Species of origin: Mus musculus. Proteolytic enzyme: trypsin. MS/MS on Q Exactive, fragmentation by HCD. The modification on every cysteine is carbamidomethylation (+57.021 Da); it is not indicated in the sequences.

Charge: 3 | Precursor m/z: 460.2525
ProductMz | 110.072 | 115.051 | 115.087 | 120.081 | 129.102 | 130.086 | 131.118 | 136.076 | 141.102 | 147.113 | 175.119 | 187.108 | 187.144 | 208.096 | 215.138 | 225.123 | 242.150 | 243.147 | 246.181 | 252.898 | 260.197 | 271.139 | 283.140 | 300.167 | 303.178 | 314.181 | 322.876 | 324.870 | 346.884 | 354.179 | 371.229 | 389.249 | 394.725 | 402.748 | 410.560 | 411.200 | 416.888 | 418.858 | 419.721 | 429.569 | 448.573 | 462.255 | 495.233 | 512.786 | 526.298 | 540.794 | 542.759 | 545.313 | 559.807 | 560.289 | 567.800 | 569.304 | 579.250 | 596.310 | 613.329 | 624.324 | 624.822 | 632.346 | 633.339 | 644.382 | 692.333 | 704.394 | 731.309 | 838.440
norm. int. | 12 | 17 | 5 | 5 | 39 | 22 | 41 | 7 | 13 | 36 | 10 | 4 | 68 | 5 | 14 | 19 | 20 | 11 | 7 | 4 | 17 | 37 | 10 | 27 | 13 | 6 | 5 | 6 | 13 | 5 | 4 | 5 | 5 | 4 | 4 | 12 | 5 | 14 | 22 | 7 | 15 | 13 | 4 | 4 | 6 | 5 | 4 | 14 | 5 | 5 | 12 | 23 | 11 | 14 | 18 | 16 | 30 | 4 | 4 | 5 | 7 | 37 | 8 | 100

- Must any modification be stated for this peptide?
  The answer is yes: a diglycine remnant of ubiquitin on K4.

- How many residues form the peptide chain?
  Residues: 11.

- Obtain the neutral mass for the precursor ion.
  Taking the proton mass 1.00728 off the m/z and then multiplying by 3 gives 1377.736 Da.

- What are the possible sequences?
  LQGK[GG]PQSHELK (prob. 99%)

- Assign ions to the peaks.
  147.113 -> y1; 260.197 -> y2; 526.298 -> y4; 613.329 -> y5; 838.440 -> y7; 419.721 -> y7^2; 540.794 -> y8^2; 569.304 -> y9^2; 633.339 -> y10^2; 242.150 -> b2; 129.102 -> y1-H2O; 130.086 -> y1-NH3; 371.229 -> y3-H2O; 596.310 -> y5-NH3; 624.324 -> y10-H2O^2; 624.822 -> y10-NH3^2; 225.123 -> b2-NH3; 579.250 -> int(PQSHE); 692.333 -> int(PQSHEL); 110.072 -> H immonium

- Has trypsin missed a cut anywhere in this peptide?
  None present.

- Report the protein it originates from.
  NudC domain-containing protein 3 (Nudcd3, Q8R1N4), residues 318 to 328.